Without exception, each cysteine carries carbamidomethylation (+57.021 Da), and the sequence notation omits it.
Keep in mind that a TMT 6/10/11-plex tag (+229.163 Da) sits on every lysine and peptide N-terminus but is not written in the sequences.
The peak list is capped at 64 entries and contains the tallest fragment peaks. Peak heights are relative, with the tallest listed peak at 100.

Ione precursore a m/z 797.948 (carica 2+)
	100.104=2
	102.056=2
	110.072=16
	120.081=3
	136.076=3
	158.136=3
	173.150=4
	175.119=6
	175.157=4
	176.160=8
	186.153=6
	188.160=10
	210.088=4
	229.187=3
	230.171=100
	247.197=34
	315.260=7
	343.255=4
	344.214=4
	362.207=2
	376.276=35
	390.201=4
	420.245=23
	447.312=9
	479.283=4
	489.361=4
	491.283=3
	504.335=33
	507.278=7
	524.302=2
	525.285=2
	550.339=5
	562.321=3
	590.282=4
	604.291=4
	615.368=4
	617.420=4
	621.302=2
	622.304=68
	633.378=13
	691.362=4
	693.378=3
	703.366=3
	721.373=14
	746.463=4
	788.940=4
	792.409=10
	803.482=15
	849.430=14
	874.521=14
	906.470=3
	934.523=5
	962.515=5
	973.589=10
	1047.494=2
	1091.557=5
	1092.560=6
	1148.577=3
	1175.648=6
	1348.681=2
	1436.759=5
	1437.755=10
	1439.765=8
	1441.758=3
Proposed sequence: W(+3.99)SDVAGLEGAK
Match confidence: very likely
Not ruled out: none found
Elemental formula: C65[13C]8H117N15[15N]2O22 | Monoisotopic mass: 1593.8768 Da | Intensity explained: 69% | Cleavages seen: 10 of 10 | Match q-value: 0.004 | Source protein: Vacuolar protein sorting-associated protein 4B (Vps4b, P46467) | Residues: 133-143 | Species: Mus musculus | Precursor neutral mass: 1593.881 Da | Residues whose order the peaks leave open: none
Annotation:
102.056 imm E
230.171 cleaved tag
376.276 y1
420.245 b1
447.312 y2
479.283 a2
504.335 y3
507.278 b2
604.291 b3-H2O
615.368 y4-H2O
622.304 b3
633.378 y4
693.378 a4
703.366 b4-H2O
721.373 b4
746.463 y5
788.940 parent-H2O(2+)
792.409 b5
803.482 y6
849.430 b6
874.521 y7
934.523 a7
962.515 b7
973.589 y8
1091.557 b8
1092.560 b8 iso1
1148.577 b9
1175.648 y10

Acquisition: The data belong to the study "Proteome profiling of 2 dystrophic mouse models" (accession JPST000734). Sample origin: Mus musculus. Experimental condition: strain: C57BL/6 background; material: tibialis anterior muscle; health: mixed: healthy and Duchenne muscular dystrophy models; multiplexed genotypes: wild type, mdx, mdx52 (3 mice each); fraction: IEF fraction 37. Proteins were cut into peptides with trypsin. Setup: Q Exactive, HCD.